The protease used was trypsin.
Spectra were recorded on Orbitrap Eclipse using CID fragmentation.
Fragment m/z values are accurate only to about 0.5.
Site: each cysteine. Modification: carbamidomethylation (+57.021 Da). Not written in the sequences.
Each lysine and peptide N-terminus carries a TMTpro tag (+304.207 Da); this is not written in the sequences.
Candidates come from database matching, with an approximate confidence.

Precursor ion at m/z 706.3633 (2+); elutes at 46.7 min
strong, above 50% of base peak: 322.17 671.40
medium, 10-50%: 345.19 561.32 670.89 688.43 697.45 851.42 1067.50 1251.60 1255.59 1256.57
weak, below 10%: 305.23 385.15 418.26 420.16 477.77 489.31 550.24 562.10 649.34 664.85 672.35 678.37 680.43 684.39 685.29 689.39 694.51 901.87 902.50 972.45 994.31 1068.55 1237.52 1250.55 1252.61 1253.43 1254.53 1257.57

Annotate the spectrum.
345.19,y3
561.32,y5
994.31,y9
418.26,b1
489.31,b2
649.34,b3
851.42,b5
1067.50,b7
1237.52,b9
697.45,parent-H2O 2+
1068.55,b7 isotope

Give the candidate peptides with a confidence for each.
LACSDTDAVR
Certainty: near certain, 99%

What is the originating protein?
Glyoxalase PtlL in pentalenolactone biosynthesis (KY5_7427, A0A291QLX5), residues 197 to 206.

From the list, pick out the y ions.
y3, y5 and y9.

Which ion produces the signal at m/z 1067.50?
Ion b7 is the peak at m/z 1067.50: the first 7 residues (LACSDTD), charge 1+.

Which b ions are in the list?
b1, b2, b3, b5, b7 and b9.